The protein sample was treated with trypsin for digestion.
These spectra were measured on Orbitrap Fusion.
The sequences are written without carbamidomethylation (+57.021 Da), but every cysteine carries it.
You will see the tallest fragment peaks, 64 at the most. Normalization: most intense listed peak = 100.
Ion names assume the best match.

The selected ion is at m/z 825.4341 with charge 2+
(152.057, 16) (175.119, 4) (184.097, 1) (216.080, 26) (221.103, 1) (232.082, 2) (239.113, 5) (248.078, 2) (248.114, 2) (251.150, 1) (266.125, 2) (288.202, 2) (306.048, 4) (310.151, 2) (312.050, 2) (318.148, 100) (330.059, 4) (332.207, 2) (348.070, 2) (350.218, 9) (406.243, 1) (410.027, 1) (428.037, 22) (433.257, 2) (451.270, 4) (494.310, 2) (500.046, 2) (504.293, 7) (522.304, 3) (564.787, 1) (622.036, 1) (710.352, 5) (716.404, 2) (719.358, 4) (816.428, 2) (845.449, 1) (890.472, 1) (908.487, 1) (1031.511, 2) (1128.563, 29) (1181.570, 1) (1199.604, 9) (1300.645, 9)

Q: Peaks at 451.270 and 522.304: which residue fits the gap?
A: The spacing of 71.034 matches alanine (A), whose residue mass is 71.037.

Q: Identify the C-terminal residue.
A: Residue: arginine (R).

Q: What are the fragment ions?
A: 1128.563: y11 | 1199.604: y12 | 1300.645: y13 | 350.218: b3 | 504.293: b5-H2O | 710.352: y14-H2O^2+ | 719.358: y14^2+ | 175.119: y1 | 451.270: b4 | 522.304: b5 | 433.257: b4-H2O | 1031.511: y10 | 816.428: p-H2O^2+ | 494.310: a5 | 332.207: b3-H2O | 716.404: y7 | 310.151: HTA internal | 288.202: y2 | 845.449: y8 | 564.787: y11^2+

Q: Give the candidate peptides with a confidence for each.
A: VIHTAPGEEAAANTIR, very high, 99%

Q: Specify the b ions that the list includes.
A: b3, b4 and b5.

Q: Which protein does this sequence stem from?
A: NG,NG-dimethylarginine dimethylaminohydrolase, putative (SPOA0064, Q5LLG3, Ruegeria pomeroyi), residues 198 to 213.

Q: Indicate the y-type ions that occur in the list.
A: y1, y2, y7, y8, y10, y11, y12, y13 and y14.

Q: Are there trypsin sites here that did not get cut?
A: The peptide contains none.